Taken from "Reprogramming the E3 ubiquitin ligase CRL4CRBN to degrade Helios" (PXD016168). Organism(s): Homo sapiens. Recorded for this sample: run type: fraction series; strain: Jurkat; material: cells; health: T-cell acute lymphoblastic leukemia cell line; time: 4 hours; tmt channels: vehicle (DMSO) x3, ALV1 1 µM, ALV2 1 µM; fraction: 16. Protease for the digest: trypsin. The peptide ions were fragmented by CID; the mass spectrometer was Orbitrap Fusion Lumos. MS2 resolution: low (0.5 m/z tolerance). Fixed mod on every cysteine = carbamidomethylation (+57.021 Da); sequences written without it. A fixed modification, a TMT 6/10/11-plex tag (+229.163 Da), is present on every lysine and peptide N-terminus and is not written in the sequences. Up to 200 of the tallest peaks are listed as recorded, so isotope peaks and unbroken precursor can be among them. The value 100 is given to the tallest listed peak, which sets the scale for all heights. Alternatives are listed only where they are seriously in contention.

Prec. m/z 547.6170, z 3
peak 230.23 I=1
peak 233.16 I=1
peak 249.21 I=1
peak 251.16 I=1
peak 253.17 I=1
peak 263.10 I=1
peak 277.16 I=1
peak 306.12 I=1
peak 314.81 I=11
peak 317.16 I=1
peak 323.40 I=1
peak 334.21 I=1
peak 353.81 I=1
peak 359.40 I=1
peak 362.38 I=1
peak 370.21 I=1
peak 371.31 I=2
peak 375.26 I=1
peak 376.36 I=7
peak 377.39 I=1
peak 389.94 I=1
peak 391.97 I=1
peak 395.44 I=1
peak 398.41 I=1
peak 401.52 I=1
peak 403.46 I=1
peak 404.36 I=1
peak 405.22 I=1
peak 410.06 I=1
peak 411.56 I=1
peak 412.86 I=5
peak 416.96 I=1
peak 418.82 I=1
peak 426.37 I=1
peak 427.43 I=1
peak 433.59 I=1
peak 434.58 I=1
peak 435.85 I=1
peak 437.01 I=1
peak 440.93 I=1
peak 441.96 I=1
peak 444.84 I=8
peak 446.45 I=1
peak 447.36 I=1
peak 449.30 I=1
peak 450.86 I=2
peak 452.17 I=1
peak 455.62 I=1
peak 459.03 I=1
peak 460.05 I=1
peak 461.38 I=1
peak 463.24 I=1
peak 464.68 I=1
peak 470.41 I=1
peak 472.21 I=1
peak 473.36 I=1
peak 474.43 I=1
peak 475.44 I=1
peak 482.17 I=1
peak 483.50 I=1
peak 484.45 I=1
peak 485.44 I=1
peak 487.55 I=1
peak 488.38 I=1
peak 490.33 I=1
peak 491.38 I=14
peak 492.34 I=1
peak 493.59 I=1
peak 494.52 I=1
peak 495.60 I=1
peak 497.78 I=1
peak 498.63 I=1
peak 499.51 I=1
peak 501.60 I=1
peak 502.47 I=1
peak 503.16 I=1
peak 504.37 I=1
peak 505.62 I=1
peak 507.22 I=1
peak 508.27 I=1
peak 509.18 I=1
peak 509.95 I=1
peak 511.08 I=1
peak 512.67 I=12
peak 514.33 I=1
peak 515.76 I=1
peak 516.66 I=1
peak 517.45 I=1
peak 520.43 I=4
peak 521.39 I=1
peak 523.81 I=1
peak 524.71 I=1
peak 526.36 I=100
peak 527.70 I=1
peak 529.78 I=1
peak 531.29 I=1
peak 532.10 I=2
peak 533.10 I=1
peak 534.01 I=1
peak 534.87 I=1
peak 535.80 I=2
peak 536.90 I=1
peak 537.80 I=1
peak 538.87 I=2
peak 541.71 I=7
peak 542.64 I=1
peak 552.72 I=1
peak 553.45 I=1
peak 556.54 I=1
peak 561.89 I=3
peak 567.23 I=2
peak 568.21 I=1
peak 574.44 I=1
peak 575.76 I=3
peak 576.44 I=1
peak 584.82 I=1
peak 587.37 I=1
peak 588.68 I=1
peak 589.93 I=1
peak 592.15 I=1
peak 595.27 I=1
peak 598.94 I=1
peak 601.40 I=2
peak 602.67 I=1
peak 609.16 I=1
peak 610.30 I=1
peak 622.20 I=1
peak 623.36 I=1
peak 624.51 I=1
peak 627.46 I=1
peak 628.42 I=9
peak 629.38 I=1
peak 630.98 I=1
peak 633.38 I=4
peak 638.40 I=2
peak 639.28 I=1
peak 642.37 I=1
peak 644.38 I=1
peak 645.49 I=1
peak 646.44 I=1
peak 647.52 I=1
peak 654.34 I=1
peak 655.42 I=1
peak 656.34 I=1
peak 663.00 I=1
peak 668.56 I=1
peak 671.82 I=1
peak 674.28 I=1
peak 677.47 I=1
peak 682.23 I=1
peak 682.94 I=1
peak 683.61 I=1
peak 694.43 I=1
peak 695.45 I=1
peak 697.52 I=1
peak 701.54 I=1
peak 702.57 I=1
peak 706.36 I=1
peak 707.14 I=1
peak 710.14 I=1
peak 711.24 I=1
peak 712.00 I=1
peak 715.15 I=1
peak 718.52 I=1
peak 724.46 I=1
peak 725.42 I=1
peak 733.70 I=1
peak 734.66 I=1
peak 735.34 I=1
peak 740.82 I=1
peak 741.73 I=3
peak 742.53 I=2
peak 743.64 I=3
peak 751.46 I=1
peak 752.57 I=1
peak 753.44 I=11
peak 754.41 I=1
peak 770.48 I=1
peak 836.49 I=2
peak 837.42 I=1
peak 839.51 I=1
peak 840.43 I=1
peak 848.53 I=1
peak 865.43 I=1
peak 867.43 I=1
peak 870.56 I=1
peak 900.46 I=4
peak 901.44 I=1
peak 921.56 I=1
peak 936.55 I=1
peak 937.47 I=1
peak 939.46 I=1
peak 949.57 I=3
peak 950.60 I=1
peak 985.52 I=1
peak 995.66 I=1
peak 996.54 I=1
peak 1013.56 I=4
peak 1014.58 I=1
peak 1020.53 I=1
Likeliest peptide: SSYADM[+15.9949]LHDK [confident]
Precursor error: +0.6 ppm
Explained intensity: 27%
Bond coverage: 5 of 9
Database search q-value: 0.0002
Observed mass: 1639.829 Da
Residues the ladder does not order: S1-D5
Fragment ions:
y3++	314.81
y5++	444.84
y2+	491.38
y2+ isotope	492.34
parent-H2O+++	541.71
b8++	575.76
y3+	628.42
y3+ isotope	629.38
b9++	633.38
b5+	753.44
b5+ isotope	754.41
b6+	900.46
b6+ isotope	901.44
b7+	1013.56
b7+ isotope	1014.58